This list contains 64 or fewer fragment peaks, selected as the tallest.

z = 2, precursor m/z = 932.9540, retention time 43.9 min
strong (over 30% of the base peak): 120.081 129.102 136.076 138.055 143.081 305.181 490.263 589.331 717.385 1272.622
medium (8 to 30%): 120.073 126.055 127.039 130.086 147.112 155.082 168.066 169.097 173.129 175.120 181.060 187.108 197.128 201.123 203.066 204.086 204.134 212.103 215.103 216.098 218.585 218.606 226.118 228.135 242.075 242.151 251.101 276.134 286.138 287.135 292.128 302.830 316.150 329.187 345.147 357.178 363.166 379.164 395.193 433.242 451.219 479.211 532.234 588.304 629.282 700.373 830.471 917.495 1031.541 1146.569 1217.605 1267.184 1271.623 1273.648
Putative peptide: AAVDSGFADNSLQVGQTGK
Probability: 99%
Chemical formula: C78H125N23O30
Calculated mass: 1863.8963 Da
Order taken from the database: S5-F7
Ion assignments:
120.081  Imm-F
129.102  y1-H2O
130.086  y1-NH3
143.081  b2
147.112  y1
173.129  int SL-CO
187.108  y2-NH3
201.123  int SL
203.066  int DS
204.134  y2
215.103  int VD
228.135  int QV
242.151  b3
276.134  int GFA
286.138  int AVD
287.135  int GQT
292.128  int SGF
305.181  y3
357.178  b4
363.166  int SGFA
433.242  y4
490.263  y5
589.331  y6
700.373  y7-NH3
717.385  y7
830.471  y8
917.495  y9
1031.541  y10
1146.569  y11
1217.605  y12

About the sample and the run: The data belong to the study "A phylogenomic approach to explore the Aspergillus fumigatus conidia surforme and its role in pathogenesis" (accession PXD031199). Conditions of this sample: material: conidial surface peptides (trypsin shaving); medium: potato dextrose agar. Proteins were proteolysed with trypsin. The measurements were made on Q Exactive HF.